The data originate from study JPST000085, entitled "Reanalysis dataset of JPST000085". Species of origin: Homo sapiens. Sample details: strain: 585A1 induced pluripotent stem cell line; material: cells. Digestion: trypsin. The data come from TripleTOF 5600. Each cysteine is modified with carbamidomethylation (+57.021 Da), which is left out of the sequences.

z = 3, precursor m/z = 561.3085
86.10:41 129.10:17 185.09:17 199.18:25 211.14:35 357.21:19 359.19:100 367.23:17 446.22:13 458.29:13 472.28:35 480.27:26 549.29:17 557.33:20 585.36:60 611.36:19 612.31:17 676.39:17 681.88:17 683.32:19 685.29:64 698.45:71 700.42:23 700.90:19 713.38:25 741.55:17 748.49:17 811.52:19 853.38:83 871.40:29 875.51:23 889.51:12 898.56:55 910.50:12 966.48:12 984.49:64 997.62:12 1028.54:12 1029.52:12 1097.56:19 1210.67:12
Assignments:
ion	m/z
y3	359.19
y4	472.28
y5	585.36
y6	698.45
y7	811.52
y8	898.56
y9	997.62
b6	685.29
b8	871.40
b9	984.49
b10	1097.56
y1-H2O	129.10
b8-H2O	853.38
a2	185.09
internal LP	211.14
imm L/I	86.10
ID: DPPDPYVSLLLLPDK (99%)
Chemical formula: C79H124N16O24; Theoretical neutral mass: 1680.8974 Da; Precursor error: +3.7 ppm; Share of listed intensity explained: 62%; Bond coverage: 7 of 14; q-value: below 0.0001